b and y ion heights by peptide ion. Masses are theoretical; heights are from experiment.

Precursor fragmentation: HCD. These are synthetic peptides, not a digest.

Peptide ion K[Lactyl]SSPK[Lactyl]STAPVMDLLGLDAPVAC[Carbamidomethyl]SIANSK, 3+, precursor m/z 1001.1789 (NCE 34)
147.113 ... 393 y1; 234.145 ... 198 y2; 288.155 ... 126 b2; 310.174 ... 204 y6^2
348.188 ... 424 y3; 375.187 ... 269 b3; 419.225 ... 519 y4; 514.767 ... 235 b9^2
619.341 ... 165 y6; 672.356 ... 371 b5; 743.877 ... 176 b13^2; 860.436 ... 261 b7
931.473 ... 1000 b8; 1127.594 ... 336 b10; 1373.662 ... 345 b12; 1402.699 ... 188 y14

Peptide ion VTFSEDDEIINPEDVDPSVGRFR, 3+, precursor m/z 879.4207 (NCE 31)
175.119 ... 236 y1; 201.123 ... 483 b2; 268.159 ... 12 y4^2; 322.187 ... 68 y2
348.192 ... 28 b3; 409.735 ... 637 y7^2; 435.224 ... 35 b4; 516.783 ... 29 y9^2
535.310 ... 15 y4; 634.378 ... 23 y5; 687.344 ... 276 y12^2; 744.365 ... 174 y13^2
794.320 ... 4 b7; 800.908 ... 359 y14^2; 818.463 ... 1000 y7; 857.450 ... 205 y15^2
921.971 ... 135 y16^2; 923.363 ... 51 b8; 933.490 ... 43 y8; 979.484 ... 137 y17^2
1032.558 ... 123 y9; 1036.998 ... 234 y18^2; 1101.519 ... 204 y19^2; 1145.035 ... 482 y20^2
1149.531 ... 4 b10; 1218.569 ... 241 y21^2; 1269.093 ... 78 y22^2; 1373.681 ... 8 y12
1487.724 ... 5 y13; 1600.808 ... 12 y14

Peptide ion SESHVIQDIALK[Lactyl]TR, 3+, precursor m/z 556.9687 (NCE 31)
175.119 ... 390 y1; 217.082 ... 113 b2; 221.090 ... 7 b4^2; 238.645 ... 4 y3^2
276.167 ... 187 y2; 295.187 ... 98 y4^2; 327.166 ... 25 b6^2; 330.706 ... 35 y5^2
387.248 ... 7 y6^2; 391.196 ... 31 b7^2; 441.173 ... 119 b4; 448.709 ... 102 b8^2
476.283 ... 450 y3; 505.251 ... 14 b9^2; 540.241 ... 338 b5; 540.770 ... 16 b10^2
589.367 ... 584 y4; 653.325 ... 255 b6; 660.404 ... 1000 y5; 683.396 ... 17 y11^2
697.370 ... 12 b12^2; 773.488 ... 58 y6; 781.384 ... 55 b7; 888.515 ... 132 y7
896.411 ... 448 b8; 1009.495 ... 41 b9; 1016.573 ... 9 y8; 1080.532 ... 54 b10

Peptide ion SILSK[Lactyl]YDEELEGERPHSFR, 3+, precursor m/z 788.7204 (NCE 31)
175.119 ... 1000 y1; 201.123 ... 903 b2; 314.207 ... 170 b3; 322.187 ... 25 y2
401.239 ... 108 b4; 409.219 ... 15 y3; 493.252 ... 155 y8^2; 557.773 ... 28 y9^2
614.315 ... 37 y10^2; 625.811 ... 44 b10^2; 690.332 ... 12 b11^2; 743.358 ... 360 y12^2
783.365 ... 4 b13^2; 800.871 ... 188 y13^2; 882.403 ... 662 y14^2; 928.475 ... 77 y7
982.461 ... 232 y15^2; 985.496 ... 870 y8; 1025.977 ... 518 y16^2; 1082.519 ... 329 y17^2
1114.539 ... 29 y9; 1379.658 ... 6 b11

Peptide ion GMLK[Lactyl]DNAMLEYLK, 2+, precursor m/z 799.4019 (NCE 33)
147.113 ... 474 y1; 189.069 ... 512 b2; 260.197 ... 330 y2; 302.153 ... 157 b3
423.260 ... 428 y3; 502.269 ... 61 b4; 552.303 ... 400 y4; 617.296 ... 20 b5
648.829 ... 53 y10^2; 665.387 ... 306 y5; 796.427 ... 283 y6; 802.376 ... 59 b7
867.464 ... 225 y7; 933.417 ... 36 b8; 981.507 ... 361 y8; 1096.534 ... 1000 y9
1296.650 ... 450 y10; 1409.734 ... 105 y11